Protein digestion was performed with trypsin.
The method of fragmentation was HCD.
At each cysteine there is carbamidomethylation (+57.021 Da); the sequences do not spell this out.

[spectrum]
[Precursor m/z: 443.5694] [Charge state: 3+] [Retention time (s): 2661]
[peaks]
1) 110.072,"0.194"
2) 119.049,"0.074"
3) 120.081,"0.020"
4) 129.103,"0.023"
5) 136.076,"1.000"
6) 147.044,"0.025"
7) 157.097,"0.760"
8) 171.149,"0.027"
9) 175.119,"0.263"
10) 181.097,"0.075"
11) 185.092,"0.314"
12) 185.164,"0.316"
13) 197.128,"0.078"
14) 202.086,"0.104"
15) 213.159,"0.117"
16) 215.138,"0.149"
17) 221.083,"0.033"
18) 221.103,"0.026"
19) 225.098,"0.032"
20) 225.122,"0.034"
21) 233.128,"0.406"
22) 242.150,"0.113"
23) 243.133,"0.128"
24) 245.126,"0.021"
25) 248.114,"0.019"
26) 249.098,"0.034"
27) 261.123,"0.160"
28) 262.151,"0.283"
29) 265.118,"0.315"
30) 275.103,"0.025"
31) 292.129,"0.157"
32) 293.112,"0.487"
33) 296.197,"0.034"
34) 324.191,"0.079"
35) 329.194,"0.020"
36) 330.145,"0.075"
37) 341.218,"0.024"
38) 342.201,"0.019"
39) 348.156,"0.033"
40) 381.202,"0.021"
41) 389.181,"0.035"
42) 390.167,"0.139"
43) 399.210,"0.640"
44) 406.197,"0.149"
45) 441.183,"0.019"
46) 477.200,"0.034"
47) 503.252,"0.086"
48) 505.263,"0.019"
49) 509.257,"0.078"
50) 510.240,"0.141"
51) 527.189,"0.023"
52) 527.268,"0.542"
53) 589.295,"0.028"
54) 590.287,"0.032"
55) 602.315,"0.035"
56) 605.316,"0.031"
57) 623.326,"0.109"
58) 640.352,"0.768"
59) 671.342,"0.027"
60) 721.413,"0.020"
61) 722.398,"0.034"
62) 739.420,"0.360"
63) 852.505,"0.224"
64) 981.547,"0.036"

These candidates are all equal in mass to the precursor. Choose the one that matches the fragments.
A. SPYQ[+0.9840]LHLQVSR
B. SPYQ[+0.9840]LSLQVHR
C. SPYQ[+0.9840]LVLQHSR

Best fit: C

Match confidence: 99%
Assigned peaks: 175.119 is y1; 262.151 is y2; 399.210 is y3; 527.268 is y4; 640.352 is y5; 739.420 is y6; 852.505 is y7; 981.547 is y8; 185.092 is b2; 348.156 is b3; 477.200 is b4; 590.287 is b5; 245.126 is y2-NH3; 381.202 is y3-H2O; 509.257 is y4-H2O; 510.240 is y4-NH3; 623.326 is y5-NH3; 721.413 is y6-H2O; 722.398 is y6-NH3; 330.145 is b3-H2O; 671.342 is b6-H2O; 157.097 is a2; 185.164 is internal-LV-CO; 213.159 is internal-LV; 215.138 is internal-Q[+0.9840]L-CO; 225.098 is internal-HS; 233.128 is internal-PY-CO; 242.150 is internal-LQ; 243.133 is internal-Q[+0.9840]L; 261.123 is internal-PY; 265.118 is internal-YQ[+0.9840]-CO; 293.112 is internal-YQ[+0.9840]; 341.218 is internal-VLQ; 342.201 is internal-Q[+0.9840]LV; 390.167 is internal-PYQ[+0.9840]; 406.197 is internal-YQ[+0.9840]L; 503.252 is internal-PYQ[+0.9840]L; 505.263 is internal-YQ[+0.9840]LV; 602.315 is internal-PYQ[+0.9840]LV; 110.072 is imm H; 136.076 is imm Y